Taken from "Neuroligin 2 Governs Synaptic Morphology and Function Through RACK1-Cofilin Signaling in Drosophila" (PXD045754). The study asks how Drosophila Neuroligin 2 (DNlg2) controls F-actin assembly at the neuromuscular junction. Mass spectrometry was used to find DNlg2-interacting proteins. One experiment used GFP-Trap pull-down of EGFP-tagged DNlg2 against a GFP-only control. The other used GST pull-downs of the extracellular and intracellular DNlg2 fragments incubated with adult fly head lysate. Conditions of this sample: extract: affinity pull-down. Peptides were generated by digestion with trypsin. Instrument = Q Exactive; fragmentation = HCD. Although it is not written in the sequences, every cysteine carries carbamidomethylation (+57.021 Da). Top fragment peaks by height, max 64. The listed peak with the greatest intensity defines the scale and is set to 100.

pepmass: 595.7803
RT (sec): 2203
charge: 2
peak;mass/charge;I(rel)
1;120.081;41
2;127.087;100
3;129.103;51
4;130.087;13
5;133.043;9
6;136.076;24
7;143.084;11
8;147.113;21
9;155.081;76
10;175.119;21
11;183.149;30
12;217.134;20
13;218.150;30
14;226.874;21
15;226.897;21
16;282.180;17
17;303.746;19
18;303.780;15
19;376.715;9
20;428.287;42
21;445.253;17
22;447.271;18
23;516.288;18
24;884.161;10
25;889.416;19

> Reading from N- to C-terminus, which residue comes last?
K (lysine).

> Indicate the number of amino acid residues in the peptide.
11 residues.

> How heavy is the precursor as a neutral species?
1189.546 Da, obtained as 2 × (m/z − 1.00728).

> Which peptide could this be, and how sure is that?
GPFDEGCPIAK - 0.99

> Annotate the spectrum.
F immonium (120.081), a2 (127.087), y1-H2O (129.103), y1-NH3 (130.087), C(cam) immonium (133.043), y1 (147.113), b2 (155.081), y2 (218.150), internal-PIA (282.180), y4 (428.287), y8 (889.416)